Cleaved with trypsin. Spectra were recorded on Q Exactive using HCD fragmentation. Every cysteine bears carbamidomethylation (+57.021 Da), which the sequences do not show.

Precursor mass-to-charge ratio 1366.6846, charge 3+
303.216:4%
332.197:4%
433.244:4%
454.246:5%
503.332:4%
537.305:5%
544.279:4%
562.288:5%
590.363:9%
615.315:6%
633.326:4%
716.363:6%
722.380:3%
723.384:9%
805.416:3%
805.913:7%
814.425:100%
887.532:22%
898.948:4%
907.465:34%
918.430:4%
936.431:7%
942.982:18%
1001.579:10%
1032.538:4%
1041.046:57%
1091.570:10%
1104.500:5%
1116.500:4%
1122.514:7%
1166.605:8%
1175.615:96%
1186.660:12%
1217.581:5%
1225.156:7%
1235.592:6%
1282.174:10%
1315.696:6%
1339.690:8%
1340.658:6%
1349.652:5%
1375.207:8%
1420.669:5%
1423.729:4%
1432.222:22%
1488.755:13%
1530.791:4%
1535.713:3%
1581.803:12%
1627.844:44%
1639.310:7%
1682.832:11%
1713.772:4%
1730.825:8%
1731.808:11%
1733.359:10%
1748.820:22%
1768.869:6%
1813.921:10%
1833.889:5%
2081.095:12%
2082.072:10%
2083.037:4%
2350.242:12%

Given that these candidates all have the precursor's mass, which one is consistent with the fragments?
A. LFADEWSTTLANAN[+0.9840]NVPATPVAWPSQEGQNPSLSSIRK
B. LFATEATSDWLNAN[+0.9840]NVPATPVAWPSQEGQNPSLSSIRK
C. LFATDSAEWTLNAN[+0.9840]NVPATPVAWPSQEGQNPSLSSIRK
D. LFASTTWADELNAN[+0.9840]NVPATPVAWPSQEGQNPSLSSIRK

Result: B, LFATEATSDWLNAN[+0.9840]NVPATPVAWPSQEGQNPSLSSIRK.

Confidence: probable, 95%
Alternatives: LFATEATSDWLNANN[+0.9840]VPATPVAWPSQEGQNPSLSSIRK (outside chance, 5%)
Marked peaks, assuming the first: 303.216 is y2+ | 332.197 is b3+ | 433.244 is b4+ | 454.246 is int(PVAW) | 503.332 is y4+ | 537.305 is int(PATPVA) | 544.279 is b5-H2O+ | 562.288 is b5+ | 590.363 is y5+ | 615.315 is b6-H2O+ | 633.326 is b6+ | 716.363 is b7-H2O+ | 722.380 is y13++ | 805.416 is y15-H2O++ | 805.913 is y15-NH3++ | 814.425 is y15++ | 887.532 is y8+ | 898.948 is y16-NH3++ | 907.465 is y16++ | 918.430 is b9-H2O+ | 936.431 is b9+ | 942.982 is y17++ | 1001.579 is y9+ | 1032.538 is y19-NH3++ | 1041.046 is y19++ | 1091.570 is y20++ | 1104.500 is b10-H2O+ | 1122.514 is b10+ | 1166.605 is y22-H2O++ | 1175.615 is y22++ | 1186.660 is y11+ | 1217.581 is b11-H2O+ | 1225.156 is y23++ | 1235.592 is b11+ | 1282.174 is y24++ | 1315.696 is y12+ | 1339.690 is y25++ | 1349.652 is b12+ | 1375.207 is y26++ | 1420.669 is b13+ | 1423.729 is y27-NH3++ | 1432.222 is y27++ | 1488.755 is y28++ | 1530.791 is y14+ | 1535.713 is b14+ | 1581.803 is y29++ | 1627.844 is y15+ | 1639.310 is y30++ | 1682.832 is y31++ | 1730.825 is b16-H2O+ | 1731.808 is b16-NH3+ | 1733.359 is y32++ | 1748.820 is b16+ | 1768.869 is y33++ | 1813.921 is y16+ | 2081.095 is y19+ | 2350.242 is y22+